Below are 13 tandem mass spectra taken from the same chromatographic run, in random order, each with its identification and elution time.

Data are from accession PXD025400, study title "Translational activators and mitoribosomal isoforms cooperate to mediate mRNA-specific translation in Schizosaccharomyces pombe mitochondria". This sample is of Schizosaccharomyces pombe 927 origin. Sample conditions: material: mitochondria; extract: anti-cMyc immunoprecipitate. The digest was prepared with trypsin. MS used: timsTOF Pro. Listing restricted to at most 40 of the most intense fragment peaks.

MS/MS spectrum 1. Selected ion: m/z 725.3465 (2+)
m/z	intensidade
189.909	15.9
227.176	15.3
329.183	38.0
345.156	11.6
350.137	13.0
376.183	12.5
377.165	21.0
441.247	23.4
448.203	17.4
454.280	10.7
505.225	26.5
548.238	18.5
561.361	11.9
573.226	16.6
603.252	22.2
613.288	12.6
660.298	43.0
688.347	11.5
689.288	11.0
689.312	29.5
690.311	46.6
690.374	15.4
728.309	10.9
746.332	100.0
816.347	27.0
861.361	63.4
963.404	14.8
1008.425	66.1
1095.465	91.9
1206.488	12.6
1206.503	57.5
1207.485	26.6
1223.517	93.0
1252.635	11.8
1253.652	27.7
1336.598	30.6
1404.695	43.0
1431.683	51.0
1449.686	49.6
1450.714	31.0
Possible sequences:
* ILQSFDGPSGAKDD	0.99
Matched peaks: 377.17 -> y3+ | 448.20 -> y4+ | 505.23 -> y5+ | 689.31 -> y7+ | 345.16 -> y7++ | 746.33 -> y8+ | 861.36 -> y9+ | 1008.43 -> y10+ | 1095.47 -> y11+ | 548.24 -> y11++ | 1223.52 -> y12+ | 1336.60 -> y13+ | 227.18 -> b2+ | 728.31 -> y8-H2O+ | 1206.49 -> y12-NH3+ | 603.25 -> y12-H2O++ | 660.30 -> y13-NH3++ | 1449.69 -> prec+ | 329.18 -> internal LQS | 350.14 -> internal SFD | 441.25 -> internal PSGAK
Elution time: 53.0 minutes

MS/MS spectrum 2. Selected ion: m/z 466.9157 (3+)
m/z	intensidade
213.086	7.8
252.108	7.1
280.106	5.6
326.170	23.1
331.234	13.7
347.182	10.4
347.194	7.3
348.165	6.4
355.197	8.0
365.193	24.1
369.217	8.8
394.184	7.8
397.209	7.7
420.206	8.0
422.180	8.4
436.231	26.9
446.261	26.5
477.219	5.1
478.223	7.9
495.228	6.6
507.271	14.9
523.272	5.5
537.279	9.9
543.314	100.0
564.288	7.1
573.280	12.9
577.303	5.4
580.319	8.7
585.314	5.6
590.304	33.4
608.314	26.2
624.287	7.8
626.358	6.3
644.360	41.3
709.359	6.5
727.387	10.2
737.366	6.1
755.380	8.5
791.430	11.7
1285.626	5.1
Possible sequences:
* INHAATFTPDLAK	0.99
Matched peaks: 331.23 -> y3+ | 446.26 -> y4+ | 543.31 -> y5+ | 644.36 -> y6+ | 791.43 -> y7+ | 365.19 -> b3+ | 436.23 -> b4+ | 507.27 -> b5+ | 608.31 -> b6+ | 755.38 -> b7+ | 577.30 -> y11-H2O++ | 347.18 -> b3-H2O+ | 348.17 -> b3-NH3+ | 590.30 -> b6-H2O+ | 737.37 -> b7-H2O+ | 420.21 -> b8-NH3++ | 580.32 -> a6+ | 727.39 -> a7+ | 213.09 -> internal PD | 252.11 -> internal NH | 326.17 -> internal PDL | 394.18 -> internal NHAA | 397.21 -> internal PDLA
Elution time: 49.3 minutes

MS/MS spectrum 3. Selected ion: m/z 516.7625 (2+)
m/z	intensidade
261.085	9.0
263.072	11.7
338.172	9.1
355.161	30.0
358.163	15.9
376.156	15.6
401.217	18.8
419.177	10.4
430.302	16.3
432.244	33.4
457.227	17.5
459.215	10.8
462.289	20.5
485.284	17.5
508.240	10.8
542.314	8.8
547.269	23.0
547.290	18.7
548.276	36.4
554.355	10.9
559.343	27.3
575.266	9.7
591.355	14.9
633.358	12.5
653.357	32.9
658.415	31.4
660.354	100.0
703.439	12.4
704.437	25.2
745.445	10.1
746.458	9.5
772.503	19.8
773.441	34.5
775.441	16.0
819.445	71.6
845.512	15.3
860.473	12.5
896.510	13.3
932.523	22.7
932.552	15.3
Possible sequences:
* DGSLIDGLDK	0.99
Matched peaks: 432.24 -> y4+ | 547.27 -> y5+ | 660.35 -> y6+ | 773.44 -> y7+ | 860.47 -> y8+ | 355.16 -> b4-H2O+
Further peaks fit a co-eluting peptide: VLDELTLTK (2+), giving 457.23 -> b4+ | 462.29 -> y4+ | 819.45 -> y7+ | 932.52 -> y8+
Elution time: 62.8 minutes

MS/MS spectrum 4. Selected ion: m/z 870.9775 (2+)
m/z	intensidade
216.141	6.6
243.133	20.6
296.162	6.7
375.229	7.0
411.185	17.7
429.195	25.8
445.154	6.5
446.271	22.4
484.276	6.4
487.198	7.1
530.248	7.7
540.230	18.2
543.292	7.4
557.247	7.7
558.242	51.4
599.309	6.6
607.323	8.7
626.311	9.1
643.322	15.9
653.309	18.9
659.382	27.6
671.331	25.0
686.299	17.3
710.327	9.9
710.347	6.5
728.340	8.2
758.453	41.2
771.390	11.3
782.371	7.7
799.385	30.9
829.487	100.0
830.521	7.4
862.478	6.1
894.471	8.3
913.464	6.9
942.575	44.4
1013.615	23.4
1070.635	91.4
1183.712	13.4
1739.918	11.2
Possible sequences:
* ELADELGAIAVNVALSR	0.99
Matched peaks: 375.23 -> y3+ | 446.27 -> y4+ | 659.38 -> y6+ | 758.45 -> y7+ | 829.49 -> y8+ | 942.58 -> y9+ | 1013.62 -> y10+ | 1070.64 -> y11+ | 1183.71 -> y12+ | 243.13 -> b2+ | 429.20 -> b4+ | 558.24 -> b5+ | 671.33 -> b6+ | 728.34 -> b7+ | 799.39 -> b8+ | 296.16 -> b3-H2O+ | 411.19 -> b4-H2O+ | 540.23 -> b5-H2O+ | 653.31 -> b6-H2O+ | 710.33 -> b7-H2O+ | 894.47 -> b9-H2O+ | 530.25 -> a5+ | 771.39 -> a8+ | 862.48 -> prec-NH3++
Elution time: 100.1 minutes

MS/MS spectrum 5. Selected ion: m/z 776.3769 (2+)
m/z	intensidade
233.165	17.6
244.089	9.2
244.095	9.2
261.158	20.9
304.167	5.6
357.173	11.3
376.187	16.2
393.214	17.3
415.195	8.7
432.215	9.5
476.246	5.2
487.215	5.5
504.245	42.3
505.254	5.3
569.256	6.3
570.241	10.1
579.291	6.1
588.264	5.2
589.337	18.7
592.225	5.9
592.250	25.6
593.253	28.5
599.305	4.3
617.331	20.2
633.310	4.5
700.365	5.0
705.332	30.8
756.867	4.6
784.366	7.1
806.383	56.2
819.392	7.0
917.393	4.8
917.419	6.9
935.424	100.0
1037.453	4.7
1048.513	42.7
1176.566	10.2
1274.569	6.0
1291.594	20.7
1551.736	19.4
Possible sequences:
* FIDQIETLC[Carbamidomethyl]QER	0.99
Matched peaks: 432.22 -> y3+ | 592.25 -> y4+ | 705.33 -> y5+ | 806.38 -> y6+ | 935.42 -> y7+ | 1048.51 -> y8+ | 1176.57 -> y9+ | 1291.59 -> y10+ | 261.16 -> b2+ | 376.19 -> b3+ | 504.25 -> b4+ | 617.33 -> b5+ | 415.20 -> y3-NH3+ | 917.42 -> y7-H2O+ | 1274.57 -> y10-NH3+ | 487.22 -> b4-NH3+ | 233.17 -> a2+ | 589.34 -> a5+ | 1551.74 -> prec+
Elution time: 68.9 minutes

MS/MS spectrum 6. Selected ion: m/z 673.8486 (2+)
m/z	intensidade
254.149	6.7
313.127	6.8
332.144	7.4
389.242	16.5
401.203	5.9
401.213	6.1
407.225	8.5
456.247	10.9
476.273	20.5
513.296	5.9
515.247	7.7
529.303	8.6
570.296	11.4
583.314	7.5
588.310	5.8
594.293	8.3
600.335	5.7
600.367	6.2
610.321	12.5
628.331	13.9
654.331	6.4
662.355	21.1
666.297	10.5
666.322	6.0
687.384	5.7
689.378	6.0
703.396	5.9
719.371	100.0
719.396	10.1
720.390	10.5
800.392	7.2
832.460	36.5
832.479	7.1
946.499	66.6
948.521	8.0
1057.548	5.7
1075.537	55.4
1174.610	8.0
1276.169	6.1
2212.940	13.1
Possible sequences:
* ATVENLGWSIEK	0.99
Matched peaks: 389.24 -> y3+ | 476.27 -> y4+ | 662.36 -> y5+ | 719.37 -> y6+ | 832.46 -> y7+ | 946.50 -> y8+ | 1075.54 -> y9+ | 1174.61 -> y10+ | 401.20 -> b4+ | 515.25 -> b5+ | 628.33 -> b6+ | 1057.55 -> y9-H2O+ | 254.15 -> b3-H2O+ | 610.32 -> b6-H2O+ | 600.34 -> a6+ | 456.25 -> internal VENL
Elution time: 67.3 minutes

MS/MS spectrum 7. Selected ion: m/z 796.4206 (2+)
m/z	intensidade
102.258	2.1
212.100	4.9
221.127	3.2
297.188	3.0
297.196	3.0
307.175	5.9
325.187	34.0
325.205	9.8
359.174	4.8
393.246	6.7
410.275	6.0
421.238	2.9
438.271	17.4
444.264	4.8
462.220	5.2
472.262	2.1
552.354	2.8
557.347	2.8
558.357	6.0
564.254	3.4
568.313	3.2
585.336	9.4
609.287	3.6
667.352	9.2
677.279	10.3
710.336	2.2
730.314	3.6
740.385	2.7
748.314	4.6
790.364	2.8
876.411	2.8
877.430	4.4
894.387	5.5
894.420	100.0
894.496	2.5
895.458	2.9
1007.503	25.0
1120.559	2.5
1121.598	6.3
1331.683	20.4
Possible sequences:
* LFPNLLPSTFEDAK	0.99
Matched peaks: 462.22 -> y4+ | 609.29 -> y5+ | 710.34 -> y6+ | 894.42 -> y8+ | 1007.50 -> y9+ | 1331.68 -> y12+ | 585.34 -> b5+ | 876.41 -> y8-H2O+ | 568.31 -> b5-NH3+ | 557.35 -> a5+ | 325.19 -> internal PNL | 359.17 -> internal FPN | 438.27 -> internal PNLL | 677.28 -> internal PSTFED
Elution time: 91.3 minutes

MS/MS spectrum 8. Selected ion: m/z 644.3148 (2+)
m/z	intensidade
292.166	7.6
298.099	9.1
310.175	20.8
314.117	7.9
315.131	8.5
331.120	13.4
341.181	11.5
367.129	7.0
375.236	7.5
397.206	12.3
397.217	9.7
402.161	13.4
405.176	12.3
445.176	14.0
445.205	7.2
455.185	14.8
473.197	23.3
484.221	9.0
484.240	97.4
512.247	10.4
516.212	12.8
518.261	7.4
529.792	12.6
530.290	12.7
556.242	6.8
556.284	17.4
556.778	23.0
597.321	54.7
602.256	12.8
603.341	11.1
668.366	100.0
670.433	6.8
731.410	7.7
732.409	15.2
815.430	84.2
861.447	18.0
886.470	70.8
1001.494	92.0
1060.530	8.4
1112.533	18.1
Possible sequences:
* ASQDAFAISSYK	0.99
Matched peaks: 310.18 -> y2+ | 397.21 -> y3+ | 484.24 -> y4+ | 597.32 -> y5+ | 668.37 -> y6+ | 815.43 -> y7+ | 886.47 -> y8+ | 1001.49 -> y9+ | 402.16 -> b4+ | 473.20 -> b5+ | 292.17 -> y2-H2O+ | 1112.53 -> y10-NH3+ | 556.28 -> y10-H2O++ | 455.19 -> b5-H2O+ | 602.26 -> b6-H2O+ | 445.21 -> a5+ | 315.13 -> internal QDA | 405.18 -> internal DAFA
Elution time: 57.2 minutes

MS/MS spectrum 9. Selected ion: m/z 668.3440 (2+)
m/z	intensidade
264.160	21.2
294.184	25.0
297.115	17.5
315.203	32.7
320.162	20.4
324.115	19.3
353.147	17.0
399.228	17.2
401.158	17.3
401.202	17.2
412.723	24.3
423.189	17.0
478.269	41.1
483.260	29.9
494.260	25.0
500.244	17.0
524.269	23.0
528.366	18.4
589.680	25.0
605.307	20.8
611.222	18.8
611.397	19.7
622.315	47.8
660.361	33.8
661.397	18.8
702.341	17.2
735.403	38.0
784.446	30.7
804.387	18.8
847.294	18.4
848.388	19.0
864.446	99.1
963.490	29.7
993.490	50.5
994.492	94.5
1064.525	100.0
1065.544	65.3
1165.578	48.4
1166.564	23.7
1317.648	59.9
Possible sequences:
* GLTAEEIQEAFK	0.99
Matched peaks: 294.18 -> y2+ | 494.26 -> y4+ | 622.32 -> y5+ | 735.40 -> y6+ | 864.45 -> y7+ | 993.49 -> y8+ | 1064.53 -> y9+ | 1165.58 -> y10+
Elution time: 72.6 minutes

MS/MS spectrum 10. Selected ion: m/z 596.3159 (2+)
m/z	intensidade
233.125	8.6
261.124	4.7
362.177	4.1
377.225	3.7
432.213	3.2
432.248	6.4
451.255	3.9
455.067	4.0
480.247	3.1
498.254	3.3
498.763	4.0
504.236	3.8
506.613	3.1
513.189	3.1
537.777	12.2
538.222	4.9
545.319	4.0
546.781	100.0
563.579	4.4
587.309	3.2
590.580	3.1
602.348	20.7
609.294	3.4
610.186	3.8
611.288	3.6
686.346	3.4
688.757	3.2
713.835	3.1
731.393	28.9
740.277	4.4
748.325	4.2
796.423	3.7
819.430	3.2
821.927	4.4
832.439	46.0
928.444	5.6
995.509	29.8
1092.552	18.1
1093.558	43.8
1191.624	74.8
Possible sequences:
* VPYTEGLGLDK	0.99
Matched peaks: 432.25 -> y4+ | 602.35 -> y6+ | 731.39 -> y7+ | 832.44 -> y8+ | 995.51 -> y9+ | 498.25 -> y9++ | 1092.55 -> y10+ | 546.78 -> y10++ | 537.78 -> y10-H2O++ | 587.31 -> prec-H2O++ | 1191.62 -> prec+ | 261.12 -> internal PY
Elution time: 60.2 minutes

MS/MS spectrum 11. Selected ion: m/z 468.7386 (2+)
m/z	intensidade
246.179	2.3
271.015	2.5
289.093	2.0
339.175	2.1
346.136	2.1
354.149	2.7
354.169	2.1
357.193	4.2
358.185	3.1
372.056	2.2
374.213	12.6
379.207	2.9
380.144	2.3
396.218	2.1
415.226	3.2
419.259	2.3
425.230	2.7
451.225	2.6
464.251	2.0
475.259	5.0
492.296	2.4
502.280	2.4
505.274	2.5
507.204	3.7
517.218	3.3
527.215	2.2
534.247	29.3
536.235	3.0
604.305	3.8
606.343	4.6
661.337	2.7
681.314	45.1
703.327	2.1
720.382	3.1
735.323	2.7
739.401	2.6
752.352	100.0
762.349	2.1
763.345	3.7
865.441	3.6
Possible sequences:
* ALAFC[Carbamidomethyl]QAR	0.99
Matched peaks: 374.21 -> y3+ | 534.25 -> y4+ | 681.31 -> y5+ | 752.35 -> y6+ | 865.44 -> y7+ | 762.35 -> b7+ | 357.19 -> y3-NH3+ | 517.22 -> y4-NH3+ | 735.32 -> y6-NH3+ | 507.20 -> internal AFC[Carbamidomethyl]Q
Elution time: 43.8 minutes

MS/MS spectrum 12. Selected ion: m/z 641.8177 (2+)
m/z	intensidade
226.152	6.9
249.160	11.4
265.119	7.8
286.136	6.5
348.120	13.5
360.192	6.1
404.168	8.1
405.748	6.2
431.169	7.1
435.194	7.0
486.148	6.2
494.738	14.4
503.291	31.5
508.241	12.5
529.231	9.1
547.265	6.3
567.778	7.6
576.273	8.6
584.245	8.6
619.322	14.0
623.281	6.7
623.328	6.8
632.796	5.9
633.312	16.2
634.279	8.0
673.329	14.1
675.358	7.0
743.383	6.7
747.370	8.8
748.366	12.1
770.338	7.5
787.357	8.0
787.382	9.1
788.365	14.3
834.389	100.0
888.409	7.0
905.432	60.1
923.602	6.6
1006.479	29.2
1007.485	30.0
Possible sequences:
* LYTASEDNTIR	0.99
Matched peaks: 503.29 -> y4+ | 747.37 -> y6+ | 834.39 -> y7+ | 905.43 -> y8+ | 1006.48 -> y9+ | 888.41 -> y8-NH3+ | 494.74 -> y9-H2O++ | 576.27 -> y10-H2O++ | 360.19 -> b3-H2O+ | 249.16 -> a2+ | 633.31 -> prec-NH3++ | 265.12 -> internal YT | 1007.49 -> y9+ isotope
Elution time: 42.8 minutes

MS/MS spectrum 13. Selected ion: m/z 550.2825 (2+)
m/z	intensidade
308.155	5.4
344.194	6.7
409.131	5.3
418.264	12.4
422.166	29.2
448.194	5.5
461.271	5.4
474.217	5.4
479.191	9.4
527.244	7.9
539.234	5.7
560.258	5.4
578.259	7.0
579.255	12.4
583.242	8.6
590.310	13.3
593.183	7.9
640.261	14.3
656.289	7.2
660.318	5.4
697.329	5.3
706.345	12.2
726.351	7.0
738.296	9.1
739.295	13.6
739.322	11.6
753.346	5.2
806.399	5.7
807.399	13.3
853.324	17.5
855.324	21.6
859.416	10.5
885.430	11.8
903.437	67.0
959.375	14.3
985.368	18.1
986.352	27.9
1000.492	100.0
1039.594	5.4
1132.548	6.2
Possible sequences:
* VPPTDGDGITK	0.99
Matched peaks: 418.26 -> y4+ | 590.31 -> y6+ | 903.44 -> y9+ | 1000.49 -> y10+ | 739.32 -> b8+ | 885.43 -> y9-H2O+
Elution time: 37.6 minutes